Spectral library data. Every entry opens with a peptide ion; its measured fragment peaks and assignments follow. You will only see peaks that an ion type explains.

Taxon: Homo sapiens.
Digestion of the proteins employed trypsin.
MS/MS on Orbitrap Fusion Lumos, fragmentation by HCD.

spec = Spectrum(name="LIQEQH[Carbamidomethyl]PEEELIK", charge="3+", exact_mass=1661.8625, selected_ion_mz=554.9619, peaks=[
    (199.181, 100, "a2"),
    (710.345, 74, "y11-NH3++"),
    (718.857, 56, "y11++"),
    (857.463, 45, "y7"),
    (709.849, 33, "y11-H2O++"),
    (147.113, 29, "y1"),
    (775.397, 25, "y12++"),
    (227.176, 22, "b2"),
    (654.828, 19, "y10++"),
    (526.277, 16, "y8++"),
    (1290.599, 13, "b10"),
    (260.197, 12, "y2"),
    (1051.540, 10, "y8"),
    (581.797, 8, "y9-NH3++"),
    (581.280, 8, "b9++"),
    (645.817, 7, "y10-H2O++"),
    (1273.576, 6, "b10-NH3")
])
How sure: 90%